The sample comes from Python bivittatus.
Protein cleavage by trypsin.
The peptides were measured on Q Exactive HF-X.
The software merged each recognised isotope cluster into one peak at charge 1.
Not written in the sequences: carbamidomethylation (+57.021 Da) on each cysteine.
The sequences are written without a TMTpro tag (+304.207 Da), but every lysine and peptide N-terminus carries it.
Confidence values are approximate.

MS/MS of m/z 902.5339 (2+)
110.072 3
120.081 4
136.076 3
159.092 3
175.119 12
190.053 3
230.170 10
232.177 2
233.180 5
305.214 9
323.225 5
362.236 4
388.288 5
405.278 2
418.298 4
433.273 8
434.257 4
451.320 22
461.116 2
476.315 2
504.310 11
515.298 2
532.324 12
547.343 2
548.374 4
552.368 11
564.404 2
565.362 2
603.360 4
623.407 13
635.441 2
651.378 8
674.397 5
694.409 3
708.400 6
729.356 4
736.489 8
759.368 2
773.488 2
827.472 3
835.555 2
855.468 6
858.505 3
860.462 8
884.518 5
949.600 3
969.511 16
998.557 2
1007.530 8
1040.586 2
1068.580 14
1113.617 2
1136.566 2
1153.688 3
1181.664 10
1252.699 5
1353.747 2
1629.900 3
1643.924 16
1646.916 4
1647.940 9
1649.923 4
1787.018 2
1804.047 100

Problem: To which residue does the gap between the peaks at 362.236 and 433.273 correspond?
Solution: The interval measures 71.037 and matches alanine (A), residue mass 71.037.

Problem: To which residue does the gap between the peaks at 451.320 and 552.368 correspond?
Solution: The gap equals 101.048 and corresponds to threonine (T), which has a residue mass of 101.048.

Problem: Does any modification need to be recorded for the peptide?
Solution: No modifications to list.

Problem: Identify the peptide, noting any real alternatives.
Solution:
1) GAAFGFNVIATK: secure, 99%

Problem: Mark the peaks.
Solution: immonium F (120.081) | tag ion (305.214) | b1 (362.236) | a2 (405.278) | b2 (433.273) | y1 (451.320) | a3 (476.315) | b3 (504.310) | y2 (552.368) | y3 (623.407) | b4 (651.378) | b5 (708.400) | y4 (736.489) | a6 (827.472) | y5 (835.555) | b6 (855.468) | y6 (949.600) | b7 (969.511) | a8 (1040.586) | b8 (1068.580) | y8 (1153.688) | b9 (1181.664) | b10 (1252.699) | b11 (1353.747)

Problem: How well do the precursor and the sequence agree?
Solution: Calculated m/z: 902.5343; error: -0.4 ppm.